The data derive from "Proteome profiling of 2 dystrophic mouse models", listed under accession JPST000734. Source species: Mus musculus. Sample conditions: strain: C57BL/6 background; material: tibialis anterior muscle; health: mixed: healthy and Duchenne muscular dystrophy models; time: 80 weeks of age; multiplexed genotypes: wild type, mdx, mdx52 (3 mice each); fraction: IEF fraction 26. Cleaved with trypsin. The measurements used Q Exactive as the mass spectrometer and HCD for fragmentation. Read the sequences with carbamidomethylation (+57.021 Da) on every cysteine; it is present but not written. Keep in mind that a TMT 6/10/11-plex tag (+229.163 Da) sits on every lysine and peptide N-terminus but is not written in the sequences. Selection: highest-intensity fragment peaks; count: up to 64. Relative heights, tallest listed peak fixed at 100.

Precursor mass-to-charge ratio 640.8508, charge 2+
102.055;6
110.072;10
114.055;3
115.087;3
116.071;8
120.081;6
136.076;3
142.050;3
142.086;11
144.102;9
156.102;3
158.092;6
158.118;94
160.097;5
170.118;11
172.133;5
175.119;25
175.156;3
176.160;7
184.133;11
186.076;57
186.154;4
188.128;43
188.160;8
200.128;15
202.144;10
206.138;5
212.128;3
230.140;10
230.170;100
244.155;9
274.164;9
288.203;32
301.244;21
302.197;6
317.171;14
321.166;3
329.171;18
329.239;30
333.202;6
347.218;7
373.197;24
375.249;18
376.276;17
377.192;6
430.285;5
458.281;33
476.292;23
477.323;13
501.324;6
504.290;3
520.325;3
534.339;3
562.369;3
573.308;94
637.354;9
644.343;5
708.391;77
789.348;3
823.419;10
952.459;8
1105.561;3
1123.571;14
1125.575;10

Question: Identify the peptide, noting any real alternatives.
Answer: VEN[Deamidated]ACTK
ID confidence: secure

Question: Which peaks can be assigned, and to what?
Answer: 376.276 is y1; 477.323 is y2; 637.354 is y3; 708.391 is y4; 823.419 is y5; 952.459 is y6; 329.239 is b1; 458.281 is b2; 573.308 is b3; 644.343 is b4; 301.244 is a1; 430.285 is a2; 102.055 is imm E; 230.170 is cleaved tag

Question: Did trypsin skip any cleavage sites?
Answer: Missed sites: 0.

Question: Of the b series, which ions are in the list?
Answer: b1, b2, b3 and b4.

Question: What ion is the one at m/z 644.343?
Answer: m/z 644.343 = b4; the first 4 residues (VENA), charge 1+.

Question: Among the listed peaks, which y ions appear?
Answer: y1, y2, y3, y4, y5 and y6.